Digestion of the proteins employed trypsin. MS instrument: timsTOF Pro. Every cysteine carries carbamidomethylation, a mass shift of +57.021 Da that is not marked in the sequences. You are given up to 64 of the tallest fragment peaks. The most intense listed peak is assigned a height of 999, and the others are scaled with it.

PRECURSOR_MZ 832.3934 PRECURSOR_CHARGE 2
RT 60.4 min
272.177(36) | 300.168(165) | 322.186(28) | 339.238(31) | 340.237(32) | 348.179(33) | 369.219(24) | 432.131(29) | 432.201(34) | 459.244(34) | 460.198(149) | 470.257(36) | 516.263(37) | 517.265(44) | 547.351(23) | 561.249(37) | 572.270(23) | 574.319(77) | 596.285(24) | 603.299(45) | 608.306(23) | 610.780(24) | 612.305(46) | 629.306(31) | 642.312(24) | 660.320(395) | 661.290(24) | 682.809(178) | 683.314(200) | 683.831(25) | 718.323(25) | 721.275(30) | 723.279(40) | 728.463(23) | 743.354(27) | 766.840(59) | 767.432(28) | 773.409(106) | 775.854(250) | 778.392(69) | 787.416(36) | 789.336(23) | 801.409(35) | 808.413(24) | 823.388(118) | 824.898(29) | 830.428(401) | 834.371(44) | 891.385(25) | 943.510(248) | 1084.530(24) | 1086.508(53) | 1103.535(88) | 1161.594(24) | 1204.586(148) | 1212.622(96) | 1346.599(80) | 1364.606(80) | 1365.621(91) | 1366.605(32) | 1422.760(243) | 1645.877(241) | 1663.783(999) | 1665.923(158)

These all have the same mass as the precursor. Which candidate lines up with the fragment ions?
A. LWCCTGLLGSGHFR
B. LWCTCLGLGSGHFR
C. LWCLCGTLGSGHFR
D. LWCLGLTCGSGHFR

B

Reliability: very high
Fragment assignments: y(2) at 322.186, y(3) at 459.244, y(4) at 516.263, y(5) at 603.299, y(6) at 660.320, y(7) at 773.409, y(8) at 830.428, y(9) at 943.510, y(10) at 1103.535, y(11) at 1204.586, y(12) at 1364.606, y(12)^2 at 682.809, y(13)^2 at 775.854, b(2) at 300.168, b(3) at 460.198, b(4) at 561.249, b(5) at 721.275, b(6) at 834.371, b(7) at 891.385, y(6)-18 at 642.312, y(10)-17 at 1086.508, y(12)-18 at 1346.599, y(13)-18^2 at 766.840, a(2) at 272.177, a(3) at 432.201, parent-18^2 at 823.388, parent at 1663.783, y(12)^2+i at 683.314